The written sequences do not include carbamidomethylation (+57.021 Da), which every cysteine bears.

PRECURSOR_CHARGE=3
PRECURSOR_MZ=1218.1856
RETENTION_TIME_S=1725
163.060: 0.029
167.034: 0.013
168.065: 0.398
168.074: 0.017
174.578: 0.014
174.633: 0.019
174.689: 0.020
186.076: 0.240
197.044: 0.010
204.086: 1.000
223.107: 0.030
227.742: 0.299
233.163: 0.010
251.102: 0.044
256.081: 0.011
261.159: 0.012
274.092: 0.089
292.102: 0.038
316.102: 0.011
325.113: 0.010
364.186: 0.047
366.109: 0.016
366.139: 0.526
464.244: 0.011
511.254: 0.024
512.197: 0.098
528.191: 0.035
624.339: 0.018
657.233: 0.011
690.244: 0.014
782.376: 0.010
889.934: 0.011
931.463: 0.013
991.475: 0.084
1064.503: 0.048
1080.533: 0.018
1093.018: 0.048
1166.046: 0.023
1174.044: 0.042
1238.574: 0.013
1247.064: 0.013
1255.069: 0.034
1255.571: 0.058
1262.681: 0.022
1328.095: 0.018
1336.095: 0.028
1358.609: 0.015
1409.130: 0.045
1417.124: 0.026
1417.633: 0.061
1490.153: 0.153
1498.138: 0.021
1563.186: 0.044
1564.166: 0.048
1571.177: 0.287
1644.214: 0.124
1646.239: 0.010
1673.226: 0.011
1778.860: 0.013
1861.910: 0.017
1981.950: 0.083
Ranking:
1. SYIFIYDGNKNSTTR with an N-glycan of about 1874 Da, composition not settled (highly likely, 90%)
Fragment ions:
mz,ion
168.065,oxonium HexNAc-2H2O
186.076,oxonium HexNAc-H2O
204.086,oxonium HexNAc
223.107,a2
233.163,int IF-CO
251.102,b2
261.159,int IF
364.186,b3
366.139,oxonium HexHexNAc
464.244,y4
511.254,b4
512.197,oxonium HexHexNAcFuc
528.191,oxonium Hex2HexNAc
624.339,b5
889.934,Y0(2+)
991.475,Y1(2+)
1064.503,Y1+Fuc(2+)
1093.018,Y2(2+)
1166.046,Y2+Fuc(2+)
1174.044,Y3(2+)
1255.069,Y4(2+)
1255.571,Y4(2+) isotope
1336.095,Y5(2+)
1778.860,Y0
1981.950,Y1

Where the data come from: Proteolysis: trypsin. Fragmentation | HCD.